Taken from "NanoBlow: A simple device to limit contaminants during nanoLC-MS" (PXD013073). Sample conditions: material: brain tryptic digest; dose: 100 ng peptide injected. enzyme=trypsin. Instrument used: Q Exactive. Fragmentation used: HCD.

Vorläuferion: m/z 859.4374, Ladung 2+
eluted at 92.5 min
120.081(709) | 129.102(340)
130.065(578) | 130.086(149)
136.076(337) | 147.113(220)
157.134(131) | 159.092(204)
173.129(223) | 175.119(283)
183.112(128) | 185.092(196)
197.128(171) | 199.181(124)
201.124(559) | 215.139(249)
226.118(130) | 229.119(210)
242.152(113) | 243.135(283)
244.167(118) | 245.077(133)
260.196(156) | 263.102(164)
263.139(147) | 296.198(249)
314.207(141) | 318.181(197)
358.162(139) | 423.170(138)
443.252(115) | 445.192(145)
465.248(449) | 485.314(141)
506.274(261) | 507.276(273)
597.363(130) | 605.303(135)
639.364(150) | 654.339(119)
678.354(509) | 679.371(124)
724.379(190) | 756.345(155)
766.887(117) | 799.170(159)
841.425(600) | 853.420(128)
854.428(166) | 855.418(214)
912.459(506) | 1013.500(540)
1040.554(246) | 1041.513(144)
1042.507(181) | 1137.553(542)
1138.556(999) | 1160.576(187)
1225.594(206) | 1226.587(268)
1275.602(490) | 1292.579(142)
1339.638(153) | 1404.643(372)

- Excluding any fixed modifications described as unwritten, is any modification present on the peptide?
  Nope.

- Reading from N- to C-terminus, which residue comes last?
  K, that is, lysine.

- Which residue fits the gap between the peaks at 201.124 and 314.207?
  With a residue mass of 113.084, leucine or isoleucine (L/I) matches the gap of 113.083.

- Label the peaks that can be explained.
  147.113 is y1+, 318.181 is y3+, 465.248 is y4+, 678.354 is y7+, 841.425 is y8+, 912.459 is y9+, 1013.500 is y10+, 1160.576 is y11+, 1275.602 is y12+, 1404.643 is y13+, 201.124 is b2+, 314.207 is b3+, 443.252 is b4+, 129.102 is y1-H2O+, 130.086 is y1-NH3+, 183.112 is b2-H2O+, 296.198 is b3-H2O+, 173.129 is a2+, 215.139 is internal IE-CO, 243.135 is internal IE, 245.077 is internal ED, 263.102 is internal DF, 358.162 is internal IED, 445.192 is internal SIED, 120.081 is immonium F, 136.076 is immonium Y

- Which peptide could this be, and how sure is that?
  LSIEDFTAYGGVFGNK, secure

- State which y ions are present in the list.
  y1, y3, y4, y7, y8, y9, y10, y11, y12 and y13.

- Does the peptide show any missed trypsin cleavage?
  No missed cleavages.